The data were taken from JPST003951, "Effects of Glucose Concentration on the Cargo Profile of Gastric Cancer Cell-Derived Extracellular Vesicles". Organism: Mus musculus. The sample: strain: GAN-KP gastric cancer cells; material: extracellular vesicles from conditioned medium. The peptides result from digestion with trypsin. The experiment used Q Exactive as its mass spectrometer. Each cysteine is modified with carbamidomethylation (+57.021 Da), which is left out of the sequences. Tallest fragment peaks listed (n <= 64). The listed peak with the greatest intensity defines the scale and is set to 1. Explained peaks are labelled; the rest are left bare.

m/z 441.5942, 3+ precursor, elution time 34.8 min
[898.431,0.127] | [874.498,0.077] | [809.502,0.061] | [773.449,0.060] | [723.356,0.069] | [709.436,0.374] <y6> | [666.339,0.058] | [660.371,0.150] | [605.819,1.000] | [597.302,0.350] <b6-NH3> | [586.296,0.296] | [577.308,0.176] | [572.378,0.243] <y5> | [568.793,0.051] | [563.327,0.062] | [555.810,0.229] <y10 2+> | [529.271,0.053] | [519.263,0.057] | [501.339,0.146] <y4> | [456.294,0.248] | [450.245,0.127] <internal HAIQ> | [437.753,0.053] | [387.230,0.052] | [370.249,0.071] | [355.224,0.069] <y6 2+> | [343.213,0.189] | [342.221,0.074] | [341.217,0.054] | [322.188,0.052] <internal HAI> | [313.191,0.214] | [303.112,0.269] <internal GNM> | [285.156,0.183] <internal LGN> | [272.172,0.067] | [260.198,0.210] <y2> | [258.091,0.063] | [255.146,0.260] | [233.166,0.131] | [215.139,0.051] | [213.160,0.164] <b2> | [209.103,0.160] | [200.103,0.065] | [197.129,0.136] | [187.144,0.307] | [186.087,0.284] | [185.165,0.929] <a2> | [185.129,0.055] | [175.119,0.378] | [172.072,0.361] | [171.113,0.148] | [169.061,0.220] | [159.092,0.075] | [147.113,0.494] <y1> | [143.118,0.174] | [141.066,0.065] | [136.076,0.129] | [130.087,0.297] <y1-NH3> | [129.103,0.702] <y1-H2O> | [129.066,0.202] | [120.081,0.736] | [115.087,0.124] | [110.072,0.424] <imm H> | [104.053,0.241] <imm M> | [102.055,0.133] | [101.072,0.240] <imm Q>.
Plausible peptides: {"VLGNMVHAIQIK": 0.99}
Matched intensity: 43%
Cleavages seen: 6 of 11
Protein's organism: Mus musculus
Measured neutral mass: 1321.761 Da
Order not shown by the fragments: V1-L2, G3-V6, I9-Q10